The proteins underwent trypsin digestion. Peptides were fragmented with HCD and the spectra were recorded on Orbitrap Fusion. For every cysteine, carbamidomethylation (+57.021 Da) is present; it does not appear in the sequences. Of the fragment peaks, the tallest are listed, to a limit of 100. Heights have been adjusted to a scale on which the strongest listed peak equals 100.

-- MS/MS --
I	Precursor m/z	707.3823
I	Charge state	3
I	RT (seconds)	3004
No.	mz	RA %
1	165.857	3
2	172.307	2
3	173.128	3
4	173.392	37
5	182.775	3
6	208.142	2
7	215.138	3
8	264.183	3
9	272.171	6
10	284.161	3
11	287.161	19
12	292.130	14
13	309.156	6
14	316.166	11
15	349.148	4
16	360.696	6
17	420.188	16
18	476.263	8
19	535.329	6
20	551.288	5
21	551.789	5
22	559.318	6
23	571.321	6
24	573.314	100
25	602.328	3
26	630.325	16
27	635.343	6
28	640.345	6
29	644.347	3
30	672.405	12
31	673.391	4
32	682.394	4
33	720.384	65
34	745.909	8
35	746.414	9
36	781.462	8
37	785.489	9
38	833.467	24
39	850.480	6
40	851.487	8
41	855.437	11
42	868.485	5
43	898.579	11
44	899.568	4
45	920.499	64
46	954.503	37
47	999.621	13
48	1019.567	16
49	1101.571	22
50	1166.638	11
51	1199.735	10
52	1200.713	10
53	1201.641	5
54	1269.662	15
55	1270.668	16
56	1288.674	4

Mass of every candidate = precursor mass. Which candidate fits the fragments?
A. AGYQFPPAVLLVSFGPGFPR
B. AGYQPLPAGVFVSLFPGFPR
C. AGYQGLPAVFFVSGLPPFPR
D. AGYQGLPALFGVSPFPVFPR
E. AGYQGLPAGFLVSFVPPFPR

AGYQPLPAGVFVSLFPGFPR, listed as B.

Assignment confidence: firm
Assignments:
mz,ion
272.171,y2+
287.161,y5++
292.130,b3+
349.148,int(GYQ)
360.696,y6++
420.188,b4+
476.263,y4+
571.321,int(PAGVFV)
573.314,y5+
602.328,a6+
630.325,b6+
720.384,y6+
745.909,y14++
746.414,y14++ iso1
833.467,y7+
855.437,b9+
920.499,y8+
954.503,b10+
1019.567,y9+
1101.571,b11+
1166.638,y10+
1269.662,b13-H2O+
1270.668,b13-H2O+ iso1
Looks chimeric with: LTSLTLLLEALAR (2+, m/z 707.44): b2+ 215.138, y5+ 559.318, y6+ 672.405, y7+ 785.489, y9+ 999.621, y11+ 1199.735